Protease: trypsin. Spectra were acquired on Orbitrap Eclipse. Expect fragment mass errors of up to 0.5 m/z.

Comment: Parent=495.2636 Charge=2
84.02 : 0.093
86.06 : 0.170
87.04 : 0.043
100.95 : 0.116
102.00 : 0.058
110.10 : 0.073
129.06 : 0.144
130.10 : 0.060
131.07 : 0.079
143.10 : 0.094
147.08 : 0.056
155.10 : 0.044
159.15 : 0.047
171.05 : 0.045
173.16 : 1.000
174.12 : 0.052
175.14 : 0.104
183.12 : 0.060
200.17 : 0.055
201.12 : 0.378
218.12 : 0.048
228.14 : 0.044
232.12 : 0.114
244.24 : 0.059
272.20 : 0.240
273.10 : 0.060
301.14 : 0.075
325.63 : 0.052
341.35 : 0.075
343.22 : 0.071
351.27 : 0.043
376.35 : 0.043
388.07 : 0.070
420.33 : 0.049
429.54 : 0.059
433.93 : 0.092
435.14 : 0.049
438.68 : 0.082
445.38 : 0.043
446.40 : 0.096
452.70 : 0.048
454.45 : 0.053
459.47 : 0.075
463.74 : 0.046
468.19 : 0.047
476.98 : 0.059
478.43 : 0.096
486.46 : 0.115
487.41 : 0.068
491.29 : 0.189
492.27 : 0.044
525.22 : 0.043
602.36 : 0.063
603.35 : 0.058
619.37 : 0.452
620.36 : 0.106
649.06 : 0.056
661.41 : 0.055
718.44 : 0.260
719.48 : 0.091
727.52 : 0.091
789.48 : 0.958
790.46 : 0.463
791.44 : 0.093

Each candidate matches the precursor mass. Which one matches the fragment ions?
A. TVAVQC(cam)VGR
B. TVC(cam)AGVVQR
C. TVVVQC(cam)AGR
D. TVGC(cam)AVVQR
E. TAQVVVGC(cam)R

TVAVQC(cam)VGR, labeled A.

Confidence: very high, 99%
Interpreted peaks: [(173.16, "a2+"), (175.14, "y1+"), (183.12, "b2-H2O+"), (201.12, "b2+"), (232.12, "y2+"), (244.24, "a3+"), (272.20, "b3+"), (486.46, "p-H2O++"), (491.29, "y4+"), (492.27, "y4+ M+1"), (602.36, "y5-NH3+"), (619.37, "y5+"), (620.36, "y5+ M+1"), (718.44, "y6+"), (719.48, "y6+ M+1"), (789.48, "y7+"), (790.46, "y7+ M+1")]